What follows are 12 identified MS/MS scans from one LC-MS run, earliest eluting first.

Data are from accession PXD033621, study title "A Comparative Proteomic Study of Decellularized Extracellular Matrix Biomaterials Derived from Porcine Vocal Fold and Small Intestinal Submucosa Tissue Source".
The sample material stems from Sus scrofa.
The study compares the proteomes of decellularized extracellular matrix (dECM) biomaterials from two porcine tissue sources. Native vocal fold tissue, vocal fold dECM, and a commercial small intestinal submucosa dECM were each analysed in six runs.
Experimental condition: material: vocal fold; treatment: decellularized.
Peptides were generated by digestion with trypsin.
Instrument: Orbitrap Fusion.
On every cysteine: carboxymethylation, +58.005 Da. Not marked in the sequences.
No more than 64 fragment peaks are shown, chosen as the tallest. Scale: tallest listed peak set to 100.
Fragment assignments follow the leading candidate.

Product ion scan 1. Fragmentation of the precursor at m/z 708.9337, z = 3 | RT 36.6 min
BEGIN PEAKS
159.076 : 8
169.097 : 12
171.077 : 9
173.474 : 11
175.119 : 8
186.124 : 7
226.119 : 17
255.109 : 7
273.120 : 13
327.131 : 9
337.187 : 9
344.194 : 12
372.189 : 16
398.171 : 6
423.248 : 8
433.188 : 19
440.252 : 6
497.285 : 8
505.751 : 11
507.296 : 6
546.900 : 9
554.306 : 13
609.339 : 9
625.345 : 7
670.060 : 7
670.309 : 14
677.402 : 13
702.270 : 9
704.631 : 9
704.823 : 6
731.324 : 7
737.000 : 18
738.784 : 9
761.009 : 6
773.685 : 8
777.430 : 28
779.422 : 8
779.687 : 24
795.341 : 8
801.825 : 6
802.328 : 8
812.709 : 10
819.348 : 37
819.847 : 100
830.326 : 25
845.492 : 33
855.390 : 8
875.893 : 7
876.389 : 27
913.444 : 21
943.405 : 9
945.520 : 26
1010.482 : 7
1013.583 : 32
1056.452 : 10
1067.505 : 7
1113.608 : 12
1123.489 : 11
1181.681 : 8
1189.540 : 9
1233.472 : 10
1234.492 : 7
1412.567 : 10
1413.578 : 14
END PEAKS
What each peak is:
* 159.076 = b2
* 175.119 = y1
* 273.120 = y2-NH3
* 702.270 = y5
* 738.784 = y12++
* 830.326 = y7
* 943.405 = y8
* 1233.472 = y10
Candidates, best first: {"TGCTDINECEIGAHNCDR": 0.90}
Likely interfering peptide: GTNVLPQCQGGSCVTKPCR [z=3] - b4 372.189, y3 433.188, y10 1123.489, y12 1412.567

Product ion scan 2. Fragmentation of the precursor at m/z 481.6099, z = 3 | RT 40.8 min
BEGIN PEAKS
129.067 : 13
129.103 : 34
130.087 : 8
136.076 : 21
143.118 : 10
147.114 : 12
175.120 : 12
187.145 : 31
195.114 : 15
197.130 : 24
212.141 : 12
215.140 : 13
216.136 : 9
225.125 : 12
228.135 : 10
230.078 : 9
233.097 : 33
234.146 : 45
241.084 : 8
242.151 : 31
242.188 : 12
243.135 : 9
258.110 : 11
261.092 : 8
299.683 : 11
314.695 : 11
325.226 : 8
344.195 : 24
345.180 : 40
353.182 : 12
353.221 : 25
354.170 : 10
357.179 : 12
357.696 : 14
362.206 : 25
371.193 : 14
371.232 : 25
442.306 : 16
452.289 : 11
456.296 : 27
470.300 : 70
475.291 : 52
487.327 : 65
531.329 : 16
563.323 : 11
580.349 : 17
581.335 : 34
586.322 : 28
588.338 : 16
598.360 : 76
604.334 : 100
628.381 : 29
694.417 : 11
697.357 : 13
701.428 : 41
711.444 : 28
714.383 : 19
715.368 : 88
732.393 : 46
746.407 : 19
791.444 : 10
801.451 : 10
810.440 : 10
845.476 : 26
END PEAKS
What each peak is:
* 129.103 = y1-H2O
* 130.087 = y1-NH3
* 147.114 = y1
* 215.140 = LE-CO internal
* 216.136 = y2-H2O
* 225.125 = LE-H2O internal
* 228.135 = VQ internal
* 234.146 = y2
* 242.151 = QL internal
* 242.188 = b2
* 243.135 = LE internal
* 258.110 = QE internal
* 299.683 = b5++
* 344.195 = y3-H2O
* 345.180 = y3-NH3
* 353.182 = LQE-H2O internal
* 353.221 = b3-H2O
* 357.179 = EVQ internal
* 357.696 = y6-H2O++
* 362.206 = y3
* 371.193 = LQE internal
* 371.232 = b3
* 442.306 = a4
* 452.289 = b4-H2O
* 470.300 = b4
* 475.291 = y4
* 580.349 = b5-H2O
* 581.335 = b5-NH3
* 586.322 = y5-H2O
* 598.360 = b5
* 604.334 = y5
* 694.417 = b6-NH3
* 711.444 = b6
* 714.383 = y6-H2O
* 715.368 = y6-NH3
* 732.393 = y6
* 845.476 = y7
Candidates, best first: {"KLEVQLQELQSK": 0.99}

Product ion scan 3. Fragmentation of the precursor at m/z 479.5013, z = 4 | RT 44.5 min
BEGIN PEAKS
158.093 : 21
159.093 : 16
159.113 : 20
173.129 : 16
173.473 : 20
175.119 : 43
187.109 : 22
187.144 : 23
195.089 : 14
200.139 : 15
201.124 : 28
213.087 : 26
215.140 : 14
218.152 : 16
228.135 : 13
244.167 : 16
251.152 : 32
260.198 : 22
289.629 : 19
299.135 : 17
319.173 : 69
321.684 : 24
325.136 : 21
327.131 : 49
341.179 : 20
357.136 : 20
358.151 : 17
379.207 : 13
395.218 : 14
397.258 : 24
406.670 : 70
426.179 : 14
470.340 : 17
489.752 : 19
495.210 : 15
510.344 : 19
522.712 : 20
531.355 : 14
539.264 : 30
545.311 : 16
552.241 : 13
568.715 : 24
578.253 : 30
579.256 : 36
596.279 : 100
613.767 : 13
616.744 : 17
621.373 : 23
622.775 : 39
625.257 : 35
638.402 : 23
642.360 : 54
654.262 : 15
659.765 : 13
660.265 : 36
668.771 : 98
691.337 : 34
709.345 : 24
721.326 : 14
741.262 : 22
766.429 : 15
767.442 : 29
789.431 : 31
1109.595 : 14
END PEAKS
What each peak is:
* 195.089 = b2
* 260.198 = y2
* 289.629 = b5-H2O++
* 358.151 = b3
* 397.258 = y3
* 495.210 = b4
* 510.344 = y4
* 578.253 = b5-H2O
* 621.373 = y5-NH3
* 638.402 = y5
* 691.337 = b6-H2O
* 709.345 = b6
* 767.442 = y6
* 1109.595 = y9
Candidates, best first: {"GHYHTIPDNLEQLHLK": 0.99}

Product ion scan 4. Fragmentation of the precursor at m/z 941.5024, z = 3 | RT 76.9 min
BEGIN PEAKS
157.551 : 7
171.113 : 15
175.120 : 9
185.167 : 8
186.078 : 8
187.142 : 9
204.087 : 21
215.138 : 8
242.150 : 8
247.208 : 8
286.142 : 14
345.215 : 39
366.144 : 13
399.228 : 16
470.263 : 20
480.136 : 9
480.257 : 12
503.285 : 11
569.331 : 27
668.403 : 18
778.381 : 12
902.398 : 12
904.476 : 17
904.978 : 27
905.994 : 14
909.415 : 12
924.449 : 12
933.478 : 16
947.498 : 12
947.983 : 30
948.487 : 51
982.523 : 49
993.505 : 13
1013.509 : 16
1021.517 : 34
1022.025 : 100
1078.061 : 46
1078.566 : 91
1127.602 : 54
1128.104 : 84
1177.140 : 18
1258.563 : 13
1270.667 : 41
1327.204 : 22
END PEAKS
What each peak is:
* 171.113 = b2
* 286.142 = GEV internal
* 345.215 = y3
* 399.228 = y4-NH3
* 470.263 = b5
* 503.285 = y5
* 569.331 = b6
* 668.403 = b7
* 904.476 = y18++
* 904.978 = y18++ iso1
* 947.983 = y19++
* 948.487 = y19++ iso1
* 982.523 = y10
* 1021.517 = y20++
* 1078.061 = y21++
* 1078.566 = y21++ iso1
* 1127.602 = y22++
* 1128.104 = y22++ iso1
* 1177.140 = y23++
Candidates, best first: {"AVLGEVVLFSGTRPASQQPGPEVSAPTK": 0.90}

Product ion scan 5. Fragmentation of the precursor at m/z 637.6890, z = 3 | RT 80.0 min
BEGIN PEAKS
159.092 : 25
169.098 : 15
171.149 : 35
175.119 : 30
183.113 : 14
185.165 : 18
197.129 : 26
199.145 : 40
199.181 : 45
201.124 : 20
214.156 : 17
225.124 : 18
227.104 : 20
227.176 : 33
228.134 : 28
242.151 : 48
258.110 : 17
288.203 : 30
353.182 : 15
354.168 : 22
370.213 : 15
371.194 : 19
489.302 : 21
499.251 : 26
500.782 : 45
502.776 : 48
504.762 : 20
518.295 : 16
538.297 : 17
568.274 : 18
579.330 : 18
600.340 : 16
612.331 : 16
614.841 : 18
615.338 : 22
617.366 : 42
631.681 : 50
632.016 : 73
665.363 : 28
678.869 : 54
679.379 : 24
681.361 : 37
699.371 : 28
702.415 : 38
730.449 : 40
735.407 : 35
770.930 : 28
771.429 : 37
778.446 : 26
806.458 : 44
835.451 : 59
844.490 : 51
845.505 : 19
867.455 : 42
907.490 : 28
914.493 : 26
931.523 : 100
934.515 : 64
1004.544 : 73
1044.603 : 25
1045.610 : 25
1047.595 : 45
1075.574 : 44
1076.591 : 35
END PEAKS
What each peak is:
* 214.156 = a2
* 225.124 = b2-NH3
* 242.151 = b2
* 353.182 = b3-NH3
* 370.213 = b3
* 371.194 = QEI internal
* 489.302 = y4
* 499.251 = b4
* 600.340 = y5-NH3
* 612.331 = b5
* 617.366 = y5
* 631.681 = precursor-H2O+++
* 632.016 = precursor-NH3+++
* 681.361 = b6-H2O
* 699.371 = b6
* 730.449 = y6
* 771.429 = y14++
* 835.451 = y15++
* 844.490 = y7
* 867.455 = b8
* 914.493 = y8-NH3
* 931.523 = y8
* 1044.603 = y9
* 1045.610 = y9 iso1
Candidates, best first: {"LQQEISPALSNLQQTLK": 0.99}

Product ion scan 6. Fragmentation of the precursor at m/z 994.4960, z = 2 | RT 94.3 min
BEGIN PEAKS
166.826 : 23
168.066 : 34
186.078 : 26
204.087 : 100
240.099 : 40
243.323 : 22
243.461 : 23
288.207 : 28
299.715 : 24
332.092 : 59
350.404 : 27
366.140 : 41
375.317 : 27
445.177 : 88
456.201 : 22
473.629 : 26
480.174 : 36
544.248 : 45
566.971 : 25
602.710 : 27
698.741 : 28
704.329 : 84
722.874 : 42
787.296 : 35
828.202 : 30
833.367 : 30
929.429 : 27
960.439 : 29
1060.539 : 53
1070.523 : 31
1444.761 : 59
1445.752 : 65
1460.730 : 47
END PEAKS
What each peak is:
* 332.092 = b3
* 445.177 = b4
* 544.248 = b5
* 704.329 = y6
* 722.874 = y13++
* 929.429 = b9
* 1444.761 = y13
Candidates, best first: {"(+42.01)-ACGLVASNLNLKPGECLK": 0.90}

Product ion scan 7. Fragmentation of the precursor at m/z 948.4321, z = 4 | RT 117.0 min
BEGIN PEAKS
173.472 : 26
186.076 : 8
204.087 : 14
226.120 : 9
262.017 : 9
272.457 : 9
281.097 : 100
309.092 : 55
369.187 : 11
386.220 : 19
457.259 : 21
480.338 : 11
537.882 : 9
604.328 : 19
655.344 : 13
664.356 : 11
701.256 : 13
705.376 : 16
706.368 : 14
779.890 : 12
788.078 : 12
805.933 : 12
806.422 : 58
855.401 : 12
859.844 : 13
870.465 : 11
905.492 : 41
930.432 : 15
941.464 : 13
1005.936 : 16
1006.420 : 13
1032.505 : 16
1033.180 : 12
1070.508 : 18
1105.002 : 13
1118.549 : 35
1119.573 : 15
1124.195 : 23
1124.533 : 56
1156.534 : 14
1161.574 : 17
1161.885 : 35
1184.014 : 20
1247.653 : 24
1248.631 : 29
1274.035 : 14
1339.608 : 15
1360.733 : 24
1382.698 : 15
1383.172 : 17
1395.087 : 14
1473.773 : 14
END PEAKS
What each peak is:
* 281.097 = a2
* 309.092 = b2
* 369.187 = y3-NH3
* 386.220 = y3
* 457.259 = y4
* 604.328 = y5
* 705.376 = y6
* 805.933 = y14++
* 806.422 = y7
* 905.492 = y8
* 1119.573 = y20++
* 1161.574 = y30+++
* 1247.653 = y11
* 1360.733 = y12
* 1382.698 = y24++
Candidates, best first: {"CFICNSQDPYHETLNPDSHLIENVVTTFAPNR": 0.90}

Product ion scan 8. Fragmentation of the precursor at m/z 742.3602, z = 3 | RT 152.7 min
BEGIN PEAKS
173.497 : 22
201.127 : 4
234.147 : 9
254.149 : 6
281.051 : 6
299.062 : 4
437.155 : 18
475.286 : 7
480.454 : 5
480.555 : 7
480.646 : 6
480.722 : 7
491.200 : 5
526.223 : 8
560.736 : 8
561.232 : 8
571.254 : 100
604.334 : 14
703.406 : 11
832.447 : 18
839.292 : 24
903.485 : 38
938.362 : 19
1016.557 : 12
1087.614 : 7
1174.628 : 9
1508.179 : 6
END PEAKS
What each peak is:
* 201.127 = LS internal
* 234.147 = y2
* 475.286 = y4
* 604.334 = y5
* 703.406 = y6
* 832.447 = y7
* 839.292 = b7
* 903.485 = y8
* 938.362 = b8
* 1016.557 = y9
* 1087.614 = y10
* 1174.628 = y11
Candidates, best first: {"AM(+15.99)DFDQDVLSALAEVEQLSK": 0.99}

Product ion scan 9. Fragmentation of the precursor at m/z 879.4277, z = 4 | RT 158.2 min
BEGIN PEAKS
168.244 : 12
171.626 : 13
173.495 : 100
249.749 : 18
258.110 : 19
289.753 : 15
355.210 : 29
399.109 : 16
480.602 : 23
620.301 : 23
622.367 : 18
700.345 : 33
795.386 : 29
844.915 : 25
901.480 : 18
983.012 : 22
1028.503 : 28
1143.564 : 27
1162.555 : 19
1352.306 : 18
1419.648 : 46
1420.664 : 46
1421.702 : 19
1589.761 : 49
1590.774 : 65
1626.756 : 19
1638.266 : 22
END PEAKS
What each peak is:
* 258.110 = QE internal
* 355.210 = y3
* 620.301 = b6
* 700.345 = y6
* 795.386 = y14++
* 844.915 = y15++
* 983.012 = y17++
* 1028.503 = y9
* 1143.564 = y10
* 1419.648 = y12
* 1589.761 = y14
* 1590.774 = y14 iso1
Candidates, best first: {"FQSSAVMALQEASEAYLVGLFEDTNLCAIHAK": 0.90}

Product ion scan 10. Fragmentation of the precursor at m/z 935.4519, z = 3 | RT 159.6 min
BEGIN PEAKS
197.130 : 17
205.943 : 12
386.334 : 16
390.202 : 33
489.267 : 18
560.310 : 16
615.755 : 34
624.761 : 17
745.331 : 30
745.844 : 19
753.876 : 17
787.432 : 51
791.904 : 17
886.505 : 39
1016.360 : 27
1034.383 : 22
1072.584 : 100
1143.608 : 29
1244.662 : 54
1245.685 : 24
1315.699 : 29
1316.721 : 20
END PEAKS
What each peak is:
* 390.202 = y4
* 489.267 = y5
* 560.310 = y6
* 787.432 = y8
* 886.505 = y9
* 1016.360 = b9-H2O
* 1034.383 = b9
* 1072.584 = y10
* 1143.608 = y11
* 1244.662 = y12
* 1315.699 = y13
Candidates, best first: {"MQDQDEDATLTQLATAWVNLAVGGEK": 0.90}

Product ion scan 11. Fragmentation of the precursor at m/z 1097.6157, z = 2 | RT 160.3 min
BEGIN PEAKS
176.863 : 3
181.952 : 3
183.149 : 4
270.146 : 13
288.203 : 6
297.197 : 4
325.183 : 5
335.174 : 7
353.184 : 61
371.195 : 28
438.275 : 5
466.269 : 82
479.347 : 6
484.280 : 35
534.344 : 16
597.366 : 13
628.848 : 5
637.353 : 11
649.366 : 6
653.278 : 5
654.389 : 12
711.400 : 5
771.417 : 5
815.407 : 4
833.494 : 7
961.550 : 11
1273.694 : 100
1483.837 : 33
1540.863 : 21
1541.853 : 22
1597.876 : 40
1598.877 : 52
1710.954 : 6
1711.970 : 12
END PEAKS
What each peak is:
* 288.203 = y2
* 371.195 = GALE internal
* 466.269 = b5-H2O
* 484.280 = b5
* 597.366 = b6
* 654.389 = b7
* 711.400 = b8
* 961.550 = b10
* 1483.837 = y14
* 1540.863 = y15
* 1597.876 = y16
* 1598.877 = y16 iso1
* 1710.954 = y17
* 1711.970 = y17 iso1
Candidates, best first: {"GELLALGGHLKGALEAYAAALR": 0.90}

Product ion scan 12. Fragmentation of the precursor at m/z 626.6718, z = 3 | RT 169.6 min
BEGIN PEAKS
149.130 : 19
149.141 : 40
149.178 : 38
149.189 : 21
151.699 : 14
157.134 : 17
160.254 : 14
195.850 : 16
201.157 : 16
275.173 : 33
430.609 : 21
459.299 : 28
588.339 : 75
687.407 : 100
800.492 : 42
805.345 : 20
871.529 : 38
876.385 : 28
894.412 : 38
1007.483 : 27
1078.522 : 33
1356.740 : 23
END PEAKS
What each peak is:
* 275.173 = y3
* 459.299 = y5
* 588.339 = y6
* 687.407 = y7
* 800.492 = y8
* 805.345 = b8-H2O
* 871.529 = y9
* 876.385 = b9-H2O
* 894.412 = b9
* 1007.483 = b10
* 1078.522 = b11
Candidates, best first: {"GPGTSFEFALAIVEALAGK": 0.90}